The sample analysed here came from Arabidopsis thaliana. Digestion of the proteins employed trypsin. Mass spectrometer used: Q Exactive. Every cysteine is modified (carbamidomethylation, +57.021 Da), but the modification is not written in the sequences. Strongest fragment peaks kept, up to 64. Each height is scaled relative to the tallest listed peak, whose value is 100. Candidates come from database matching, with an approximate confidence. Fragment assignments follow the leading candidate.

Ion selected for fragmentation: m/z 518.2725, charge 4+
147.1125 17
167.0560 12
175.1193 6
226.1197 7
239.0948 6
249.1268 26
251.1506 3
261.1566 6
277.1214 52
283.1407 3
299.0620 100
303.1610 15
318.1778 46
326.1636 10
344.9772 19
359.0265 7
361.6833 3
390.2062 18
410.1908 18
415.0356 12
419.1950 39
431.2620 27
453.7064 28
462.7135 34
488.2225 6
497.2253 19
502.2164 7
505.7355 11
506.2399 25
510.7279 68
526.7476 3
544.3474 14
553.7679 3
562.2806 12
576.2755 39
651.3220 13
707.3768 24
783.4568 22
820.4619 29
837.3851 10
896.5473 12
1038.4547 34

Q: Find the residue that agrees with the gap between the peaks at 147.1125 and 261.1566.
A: With a residue mass of 114.0429, asparagine (N) matches the gap of 114.0441.

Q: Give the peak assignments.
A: 147.1125 y1 | 261.1566 y2 | 318.1778 y3 | 431.2620 y4 | 544.3474 y5 | 707.3768 y6 | 820.4619 y7 | 651.3220 b5 | 326.1636 b5++ | 361.6833 b6++ | 837.3851 b7 | 419.1950 b7++ | 462.7135 b8++ | 1038.4547 b9 | 576.2755 b10++ | 410.1908 b7-H2O++ | 453.7064 b8-H2O++ | 510.7279 b9-H2O++ | 249.1268 int IM[Dioxidation]-CO | 277.1214 int IM[Dioxidation] | 390.2062 int IM[Dioxidation]L

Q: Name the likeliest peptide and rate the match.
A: ELRDHADSNIVIM[Dioxidation]LIGNK [90%]